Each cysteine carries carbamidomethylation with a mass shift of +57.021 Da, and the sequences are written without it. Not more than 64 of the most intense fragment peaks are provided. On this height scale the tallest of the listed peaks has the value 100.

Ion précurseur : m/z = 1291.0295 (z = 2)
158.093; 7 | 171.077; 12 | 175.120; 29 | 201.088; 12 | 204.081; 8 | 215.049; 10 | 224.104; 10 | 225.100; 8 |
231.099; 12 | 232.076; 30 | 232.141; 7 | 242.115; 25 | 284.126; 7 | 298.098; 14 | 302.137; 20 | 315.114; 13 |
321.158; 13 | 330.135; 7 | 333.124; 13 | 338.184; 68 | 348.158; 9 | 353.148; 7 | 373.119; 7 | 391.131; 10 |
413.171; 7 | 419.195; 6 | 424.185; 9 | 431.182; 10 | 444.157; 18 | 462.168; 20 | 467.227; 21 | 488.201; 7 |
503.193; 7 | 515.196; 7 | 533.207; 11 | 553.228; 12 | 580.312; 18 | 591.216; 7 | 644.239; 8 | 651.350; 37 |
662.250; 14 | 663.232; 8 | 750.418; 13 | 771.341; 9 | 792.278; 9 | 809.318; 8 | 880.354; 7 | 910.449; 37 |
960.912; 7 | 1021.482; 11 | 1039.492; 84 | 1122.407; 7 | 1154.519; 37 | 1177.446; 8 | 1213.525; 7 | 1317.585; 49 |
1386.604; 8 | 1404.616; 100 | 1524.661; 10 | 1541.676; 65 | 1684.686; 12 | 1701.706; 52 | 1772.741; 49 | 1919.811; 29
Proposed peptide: ACTEAEFACHSYN[Deamidated]ECVALEYR (confident)
Elemental formula: C108H157N29O39S3
Monoisotopic mass: 2580.0356 Da
Backbone bonds with an ion: 19 of 20
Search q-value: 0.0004
Organism: Homo sapiens
Order taken from the database: A1-C2
Peaks accounted for:
m/z 1404.616: y(11)
m/z 1039.492: y(8)
m/z 338.184: y(2)
m/z 1541.676: y(12)
m/z 1701.706: y(13)
m/z 1772.741: y(14)
m/z 1317.585: y(10)
m/z 910.449: y(7)
m/z 651.350: y(5)
m/z 1154.519: y(9)
m/z 232.076: b(2)
m/z 175.120: y(1)
m/z 1919.811: y(15)
m/z 467.227: y(3)
m/z 462.168: b(4)
m/z 302.137: int(TEA)
m/z 580.312: y(4)
m/z 444.157: b(4)-18
m/z 298.098: int(CH)
m/z 662.250: b(6)
m/z 321.158: y(2)-17
m/z 333.124: b(3)
m/z 750.418: y(6)
m/z 315.114: b(3)-18
m/z 201.088: int(EA)
m/z 231.099: int(TE)
m/z 1684.686: y(13)-17
m/z 533.207: b(5)
m/z 1021.482: y(8)-18
m/z 431.182: int(TEAE)
m/z 1524.661: y(12)-17
m/z 391.131: int(CTE)
m/z 771.341: y(12)^2+
m/z 348.158: int(AEF)
m/z 204.081: a(2)
m/z 1177.446: b(10)
m/z 809.318: b(7)
m/z 225.100: int(HS)
m/z 1386.604: y(11)-18
m/z 644.239: b(6)-18
m/z 158.093: y(1)-17
m/z 373.119: int(CTE-18)
m/z 515.196: b(5)-18
m/z 503.193: int(HSYN[Deamidated])
m/z 284.126: int(TEA-18)
m/z 880.354: b(8)
m/z 419.195: int(AEFA)

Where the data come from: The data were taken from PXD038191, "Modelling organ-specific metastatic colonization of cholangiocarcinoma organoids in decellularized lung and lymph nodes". Organism(s): Homo sapiens. Decellularized human lung and lymph node extracellular matrix scaffolds were profiled by proteomics to define tissue-specific ECM composition. The scaffolds serve as a model of metastatic colonization by cholangiocarcinoma organoids. This deposit covers the decellularized tissue samples, label-free. Decellularized scaffolds homogenized, reduced, alkylated, PNGase F and trypsin digested, C18 stage-tip desalted; nanoLC 90 min gradient, Orbitrap Fusion Lumos, HCD data-dependent acquisition, label-free. Sample conditions: material: decellularized lung tissue. The enzyme used for digestion was trypsin. MS2 spectra: HCD, acquired on Orbitrap Fusion Lumos.